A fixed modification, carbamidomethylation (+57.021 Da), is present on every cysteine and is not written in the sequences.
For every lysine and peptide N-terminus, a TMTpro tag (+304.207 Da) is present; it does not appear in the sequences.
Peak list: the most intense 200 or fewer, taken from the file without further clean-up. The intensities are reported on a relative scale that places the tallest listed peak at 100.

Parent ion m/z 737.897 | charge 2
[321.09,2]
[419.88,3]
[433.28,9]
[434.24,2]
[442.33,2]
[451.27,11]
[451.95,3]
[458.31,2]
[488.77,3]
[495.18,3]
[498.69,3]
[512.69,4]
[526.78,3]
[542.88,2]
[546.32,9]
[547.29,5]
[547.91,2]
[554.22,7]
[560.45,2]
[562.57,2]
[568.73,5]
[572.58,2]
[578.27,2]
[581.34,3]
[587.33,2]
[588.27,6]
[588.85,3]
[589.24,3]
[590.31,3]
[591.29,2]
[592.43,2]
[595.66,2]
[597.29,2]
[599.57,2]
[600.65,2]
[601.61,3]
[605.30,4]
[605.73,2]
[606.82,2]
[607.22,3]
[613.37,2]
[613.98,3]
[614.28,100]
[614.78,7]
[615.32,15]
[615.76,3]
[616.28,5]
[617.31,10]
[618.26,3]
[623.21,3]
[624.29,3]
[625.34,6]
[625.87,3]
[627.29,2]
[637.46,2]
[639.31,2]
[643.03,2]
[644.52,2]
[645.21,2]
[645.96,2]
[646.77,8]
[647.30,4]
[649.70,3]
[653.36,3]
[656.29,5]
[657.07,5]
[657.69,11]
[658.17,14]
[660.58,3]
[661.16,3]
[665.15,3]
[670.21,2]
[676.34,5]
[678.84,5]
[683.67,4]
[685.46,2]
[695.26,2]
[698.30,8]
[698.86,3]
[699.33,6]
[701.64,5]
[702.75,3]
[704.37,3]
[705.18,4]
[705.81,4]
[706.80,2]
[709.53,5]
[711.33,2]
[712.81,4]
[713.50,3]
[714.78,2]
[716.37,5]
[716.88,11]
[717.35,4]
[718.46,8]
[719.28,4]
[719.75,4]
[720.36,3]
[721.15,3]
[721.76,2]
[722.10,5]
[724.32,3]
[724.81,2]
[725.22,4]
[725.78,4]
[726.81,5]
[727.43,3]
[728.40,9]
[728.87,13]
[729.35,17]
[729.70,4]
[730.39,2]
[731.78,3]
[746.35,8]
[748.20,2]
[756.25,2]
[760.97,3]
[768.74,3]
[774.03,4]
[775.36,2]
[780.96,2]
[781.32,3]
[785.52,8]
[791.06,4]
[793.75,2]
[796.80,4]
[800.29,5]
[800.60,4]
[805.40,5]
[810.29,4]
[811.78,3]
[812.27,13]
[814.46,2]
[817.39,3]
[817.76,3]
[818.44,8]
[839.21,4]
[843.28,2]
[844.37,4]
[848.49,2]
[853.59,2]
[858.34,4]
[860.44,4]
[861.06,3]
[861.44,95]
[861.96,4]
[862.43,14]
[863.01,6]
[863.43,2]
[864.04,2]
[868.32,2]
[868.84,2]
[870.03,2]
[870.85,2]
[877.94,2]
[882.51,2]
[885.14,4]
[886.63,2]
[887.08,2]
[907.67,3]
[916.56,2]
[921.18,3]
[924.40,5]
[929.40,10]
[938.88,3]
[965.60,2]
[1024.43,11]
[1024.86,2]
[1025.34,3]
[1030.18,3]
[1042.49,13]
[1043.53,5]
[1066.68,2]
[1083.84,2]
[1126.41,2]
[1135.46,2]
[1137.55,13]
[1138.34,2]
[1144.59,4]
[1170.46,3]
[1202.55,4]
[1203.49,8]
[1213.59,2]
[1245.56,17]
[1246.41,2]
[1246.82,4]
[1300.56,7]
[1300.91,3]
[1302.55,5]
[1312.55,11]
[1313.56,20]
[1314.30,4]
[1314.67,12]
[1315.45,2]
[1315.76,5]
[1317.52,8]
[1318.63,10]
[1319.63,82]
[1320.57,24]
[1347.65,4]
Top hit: QLAEDYLYR
Confidence: 99%
Other possibilities: -
Mods: only the fixed ones
Calculated monoisotopic mass: 1473.7788 Da
Explained intensity: 30%
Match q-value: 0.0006
Species: Macaca mulatta
Order not shown by the fragments: none
Labelled peaks:
* 433.28 = b1
* 451.27 = y3
* 546.32 = b2
* 597.29 = y4-NH3
* 614.28 = y4
* 617.31 = b3
* 618.26 = b3 isotope
* 711.33 = y5-H2O
* 718.46 = a4
* 728.40 = b4-H2O
* 728.87 = parent-H2O(2+)
* 746.35 = b4
* 844.37 = b5-NH3
* 858.34 = y6
* 861.44 = b5
* 929.40 = y7
* 1024.43 = b6 or y8-H2O
* 1042.49 = y8
* 1043.53 = y8 isotope
* 1137.55 = b7
* 1300.56 = b8

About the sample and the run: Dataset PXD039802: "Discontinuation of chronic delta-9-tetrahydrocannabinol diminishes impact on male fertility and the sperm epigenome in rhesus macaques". This one is from Macaca mulatta. Adult male rhesus macaques consumed daily THC edibles with stepwise dose increases, then stopped THC; each animal served as its own control. Seminal fluid was sampled before THC, at moderate and heavy THC doses, and after discontinuation, and compared by TMT quantitative proteomics. Conditions of this sample: run type: fraction series; material: seminal fluid; mixed conditions: pre-THC, moderate THC, heavy THC and post-discontinuation samples plus pooled reference. Peptides were produced with trypsin as the protease. These spectra were measured on Orbitrap Fusion. Fragments were measured at unit resolution, so match them within 0.5 m/z.